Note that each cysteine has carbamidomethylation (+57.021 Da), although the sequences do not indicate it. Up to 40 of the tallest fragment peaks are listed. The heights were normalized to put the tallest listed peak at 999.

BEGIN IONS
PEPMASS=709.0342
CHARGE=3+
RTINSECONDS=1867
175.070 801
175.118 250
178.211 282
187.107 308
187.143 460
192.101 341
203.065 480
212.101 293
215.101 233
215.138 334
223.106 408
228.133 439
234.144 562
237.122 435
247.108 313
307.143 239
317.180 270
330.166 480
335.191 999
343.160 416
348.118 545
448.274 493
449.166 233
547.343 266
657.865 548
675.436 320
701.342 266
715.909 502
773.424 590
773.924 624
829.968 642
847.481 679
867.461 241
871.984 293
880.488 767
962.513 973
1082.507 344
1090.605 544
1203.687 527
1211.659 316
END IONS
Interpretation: DSYTLDVQLKDGDKVITSK
How sure: 0.99
Mods: none
Molecular formula: C92H153N23O34
Error: -6.7 ppm
Observed mass: 2124.081 Da
Assigned peaks: 234.144: y2; 335.191: y3; 448.274: y4; 547.343: y5; 675.436: y6; 847.481: y8; 962.513: y9; 1090.605: y10; 1203.687: y11; 715.909: y13²⁺; 773.424: y14²⁺; 829.968: y15²⁺; 880.488: y16²⁺; 203.065: b2; 317.180: y3-H2O; 657.865: y12-NH3²⁺; 871.984: y16-NH3²⁺; 348.118: b3-H2O; 449.166: b4-H2O; 175.070: a2; 187.107: DV-CO internal; 187.143: TL-CO internal; 215.101: DV internal; 215.138: TL internal; 228.133: VQ internal; 330.166: TLD internal; 343.160: DVQ internal; 773.924: y14²⁺ iso1

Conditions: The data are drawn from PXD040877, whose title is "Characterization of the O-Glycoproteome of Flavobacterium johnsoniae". Biological source: Flavobacterium johnsoniae UW101. Recorded for this sample: strain: UW101; material: soluble fraction; extract: SDS-PAGE gel bands, trypsin digest. The proteins underwent trypsin digestion. Recorded on Orbitrap Fusion Lumos.